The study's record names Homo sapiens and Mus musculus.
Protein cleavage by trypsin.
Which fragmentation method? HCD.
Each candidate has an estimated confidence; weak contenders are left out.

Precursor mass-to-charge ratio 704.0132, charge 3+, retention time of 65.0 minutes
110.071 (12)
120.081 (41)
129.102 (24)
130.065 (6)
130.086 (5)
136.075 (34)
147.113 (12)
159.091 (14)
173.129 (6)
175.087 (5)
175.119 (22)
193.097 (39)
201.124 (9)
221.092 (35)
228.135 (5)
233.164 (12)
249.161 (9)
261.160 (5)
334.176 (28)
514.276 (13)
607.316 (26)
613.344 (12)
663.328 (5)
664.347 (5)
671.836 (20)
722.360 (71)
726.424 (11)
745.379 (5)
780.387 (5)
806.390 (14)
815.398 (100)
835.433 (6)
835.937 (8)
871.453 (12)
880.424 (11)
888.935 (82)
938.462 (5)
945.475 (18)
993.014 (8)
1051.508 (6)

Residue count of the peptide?
16 residues in total.

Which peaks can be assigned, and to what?
815.398 -> y12 2+; 888.935 -> y13 2+; 722.360 -> y11 2+; 120.081 -> immonium F; 193.097 -> a2; 221.092 -> b2; 136.075 -> immonium Y; 334.176 -> b3; 607.316 -> y9 2+; 175.119 -> y1; 671.836 -> y10 2+; 945.475 -> y14 2+; 806.390 -> y12-H2O 2+; 159.091 -> immonium W; 514.276 -> y8 2+; 233.164 -> int LF-CO; 110.071 -> immonium H; 880.424 -> y13-NH3 2+; 663.328 -> y10-NH3 2+; 261.160 -> int LF

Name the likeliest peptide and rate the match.
GYLFWTEWGHYPRIER [secure]

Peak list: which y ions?
y1, y8, y9, y10, y11, y12, y13 and y14.

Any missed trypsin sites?
1, C-terminal to R13.

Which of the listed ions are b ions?
b2 and b3.